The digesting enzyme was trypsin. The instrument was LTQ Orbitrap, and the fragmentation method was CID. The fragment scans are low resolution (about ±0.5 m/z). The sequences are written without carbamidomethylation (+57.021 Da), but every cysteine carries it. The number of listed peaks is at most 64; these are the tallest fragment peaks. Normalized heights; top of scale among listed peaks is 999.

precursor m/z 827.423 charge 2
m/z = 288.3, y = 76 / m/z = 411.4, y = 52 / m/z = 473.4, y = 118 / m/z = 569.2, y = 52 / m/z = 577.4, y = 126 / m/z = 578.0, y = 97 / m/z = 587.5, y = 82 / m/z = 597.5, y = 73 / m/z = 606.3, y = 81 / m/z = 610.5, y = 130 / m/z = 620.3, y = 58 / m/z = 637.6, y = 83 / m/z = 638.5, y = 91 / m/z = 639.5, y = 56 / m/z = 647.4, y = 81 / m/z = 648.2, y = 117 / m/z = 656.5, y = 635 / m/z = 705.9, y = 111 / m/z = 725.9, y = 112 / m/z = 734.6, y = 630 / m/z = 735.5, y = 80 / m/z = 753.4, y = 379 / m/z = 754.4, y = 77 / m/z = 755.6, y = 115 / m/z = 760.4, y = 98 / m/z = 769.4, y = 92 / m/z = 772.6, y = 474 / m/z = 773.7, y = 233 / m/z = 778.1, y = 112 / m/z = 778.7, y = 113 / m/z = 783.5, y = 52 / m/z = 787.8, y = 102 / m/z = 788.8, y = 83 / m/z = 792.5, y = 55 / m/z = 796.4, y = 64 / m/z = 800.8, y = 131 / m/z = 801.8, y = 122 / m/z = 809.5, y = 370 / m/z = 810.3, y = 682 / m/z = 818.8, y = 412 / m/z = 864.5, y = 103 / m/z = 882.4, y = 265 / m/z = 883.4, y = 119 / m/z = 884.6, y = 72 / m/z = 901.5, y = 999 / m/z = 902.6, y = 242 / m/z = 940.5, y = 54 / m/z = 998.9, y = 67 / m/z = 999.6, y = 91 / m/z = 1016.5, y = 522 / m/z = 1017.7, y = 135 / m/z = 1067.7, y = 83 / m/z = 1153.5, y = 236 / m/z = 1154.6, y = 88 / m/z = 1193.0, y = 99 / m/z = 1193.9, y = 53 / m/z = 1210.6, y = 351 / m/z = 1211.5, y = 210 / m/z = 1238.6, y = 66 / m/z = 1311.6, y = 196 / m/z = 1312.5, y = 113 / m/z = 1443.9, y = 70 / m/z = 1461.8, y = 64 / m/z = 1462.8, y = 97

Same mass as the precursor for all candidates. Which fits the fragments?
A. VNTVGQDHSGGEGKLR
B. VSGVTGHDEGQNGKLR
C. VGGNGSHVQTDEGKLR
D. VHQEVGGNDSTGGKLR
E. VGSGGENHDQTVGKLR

VSGVTGHDEGQNGKLR, candidate B.

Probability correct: 0.99
Interpreted peaks:
288.3  y2
473.4  y4
587.5  y5
772.6  y7
901.5  y8
1016.5  y9
1153.5  y10
577.4  y10^2+
1210.6  y11
1311.6  y12
656.5  y12^2+
705.9  y13^2+
734.6  y14^2+
778.1  y15^2+
753.4  b8
882.4  b9
1238.6  b13
647.4  y12-H2O^2+
620.3  b7-H2O
864.5  b9-H2O
1461.8  b15-H2O
1462.8  b15-NH3
818.8  precursor-H2O^2+
773.7  y7 iso1
883.4  b9 iso1
902.6  y8 iso1
1017.7  y9 iso1
1154.6  y10 iso1
1211.5  y11 iso1
1312.5  y12 iso1